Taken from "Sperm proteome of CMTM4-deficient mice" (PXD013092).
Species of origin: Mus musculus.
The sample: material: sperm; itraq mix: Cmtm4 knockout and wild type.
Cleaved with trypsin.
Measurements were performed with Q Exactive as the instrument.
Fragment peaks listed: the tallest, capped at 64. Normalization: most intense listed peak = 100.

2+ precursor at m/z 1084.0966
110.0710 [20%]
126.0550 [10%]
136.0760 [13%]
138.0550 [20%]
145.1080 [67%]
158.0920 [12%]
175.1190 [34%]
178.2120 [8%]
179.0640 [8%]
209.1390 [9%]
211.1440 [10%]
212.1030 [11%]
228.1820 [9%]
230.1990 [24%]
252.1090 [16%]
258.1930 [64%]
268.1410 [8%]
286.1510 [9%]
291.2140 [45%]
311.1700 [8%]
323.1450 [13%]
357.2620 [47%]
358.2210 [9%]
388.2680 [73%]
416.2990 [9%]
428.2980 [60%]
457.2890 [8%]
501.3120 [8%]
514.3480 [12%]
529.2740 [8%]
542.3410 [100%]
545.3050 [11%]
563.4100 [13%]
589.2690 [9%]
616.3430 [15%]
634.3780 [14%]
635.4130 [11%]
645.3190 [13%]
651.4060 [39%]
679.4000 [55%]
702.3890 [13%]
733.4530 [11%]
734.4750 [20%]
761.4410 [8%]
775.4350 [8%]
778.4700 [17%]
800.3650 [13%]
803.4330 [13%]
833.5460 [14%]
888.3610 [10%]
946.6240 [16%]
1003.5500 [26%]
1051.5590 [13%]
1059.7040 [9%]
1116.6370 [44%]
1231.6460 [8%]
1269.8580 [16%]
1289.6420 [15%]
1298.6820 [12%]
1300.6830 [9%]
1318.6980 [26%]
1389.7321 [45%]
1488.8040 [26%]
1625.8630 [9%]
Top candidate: (+144.10)-LVANHVASDISLTGGSVVQR
Match probability: 99%
Runners-up: none close
Formula: C90[13C]3H159N28[15N]O30
Bonds covered: 14 of 19
Taxon: Mus musculus
Measured neutral mass: 2166.179 Da
Residues the ladder does not order: S11-L12, G14-S16, V17-Q19
Labelled peaks:
175.1190 → y1 +R
501.3120 → y4 +VVQ
702.3890 → y7 +GGS
803.4330 → y8 +T
1003.5500 → y10 +SL
1116.6370 → y11 +I
616.3430 → y12^2 +D
1318.6980 → y13 +S
1389.7321 → y14 +A
1488.8040 → y15 +V
1625.8630 → y16 +H
258.1930 → b1 +(+144.10)-L
357.2620 → b2 +V
428.2980 → b3 +A
542.3410 → b4 +N
679.4000 → b5 +H
778.4700 → b6 +V
1051.5590 → b9 +ASD
158.0920 → y1-NH3
286.1510 → y2-NH3
1300.6830 → y13-H2O
761.4410 → b6-NH3
230.1990 → a1
514.3480 → a4
651.4060 → a5
252.1090 → int NH
323.1450 → int ANH
110.0710 → imm(H)
145.1080 → tag ion